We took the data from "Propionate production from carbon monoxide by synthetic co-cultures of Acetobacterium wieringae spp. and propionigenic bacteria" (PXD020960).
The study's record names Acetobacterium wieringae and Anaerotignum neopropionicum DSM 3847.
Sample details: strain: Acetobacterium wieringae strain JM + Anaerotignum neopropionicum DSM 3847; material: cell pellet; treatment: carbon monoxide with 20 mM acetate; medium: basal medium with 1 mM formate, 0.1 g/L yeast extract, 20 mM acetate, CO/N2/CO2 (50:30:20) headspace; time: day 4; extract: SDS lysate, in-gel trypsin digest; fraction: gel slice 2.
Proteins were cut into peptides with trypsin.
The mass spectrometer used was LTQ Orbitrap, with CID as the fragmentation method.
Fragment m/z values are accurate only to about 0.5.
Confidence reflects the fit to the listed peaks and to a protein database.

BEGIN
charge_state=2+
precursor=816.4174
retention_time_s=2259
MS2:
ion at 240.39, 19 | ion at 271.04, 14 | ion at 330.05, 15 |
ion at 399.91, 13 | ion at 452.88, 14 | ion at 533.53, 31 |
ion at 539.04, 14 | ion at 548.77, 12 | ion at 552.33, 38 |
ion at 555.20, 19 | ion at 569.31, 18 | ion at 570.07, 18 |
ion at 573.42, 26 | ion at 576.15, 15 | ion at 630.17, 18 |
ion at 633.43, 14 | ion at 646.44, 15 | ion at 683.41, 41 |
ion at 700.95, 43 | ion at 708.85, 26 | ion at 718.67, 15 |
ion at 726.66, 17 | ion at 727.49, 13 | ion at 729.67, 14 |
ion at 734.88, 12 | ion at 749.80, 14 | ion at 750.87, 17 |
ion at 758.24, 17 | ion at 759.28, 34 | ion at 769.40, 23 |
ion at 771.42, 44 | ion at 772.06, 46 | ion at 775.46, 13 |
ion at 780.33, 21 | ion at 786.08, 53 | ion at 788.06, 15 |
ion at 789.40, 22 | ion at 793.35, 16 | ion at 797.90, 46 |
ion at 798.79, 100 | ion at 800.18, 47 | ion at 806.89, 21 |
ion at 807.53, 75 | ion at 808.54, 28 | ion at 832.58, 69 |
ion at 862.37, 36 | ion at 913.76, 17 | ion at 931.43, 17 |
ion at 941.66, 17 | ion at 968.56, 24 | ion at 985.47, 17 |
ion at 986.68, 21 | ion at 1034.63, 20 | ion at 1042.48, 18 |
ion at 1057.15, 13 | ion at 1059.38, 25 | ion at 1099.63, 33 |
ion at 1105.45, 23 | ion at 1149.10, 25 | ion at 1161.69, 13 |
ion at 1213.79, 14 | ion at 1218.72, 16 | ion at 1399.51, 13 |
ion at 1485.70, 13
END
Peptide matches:
  AATEAEQVWIDSLAK 99%
Mods: none | Formula: C72H114N18O25 | Matched intensity: 24% | Bonds covered: 6 of 14 | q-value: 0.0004 | Taxon: Acetobacterium wieringae | Order not fixed by the main ion series: A1-E6, D11-A14
Fragment matches:
- 807.53: precursor-H2O 2+
- 832.58: y7
- 683.41: b7-H2O
- 1099.63: b10
- 533.53: y5
- 573.42: b6
- 968.56: b9-H2O
- 986.68: b9
- 555.20: b6-H2O
- 931.43: y8
- 646.44: y6
- 1485.70: b14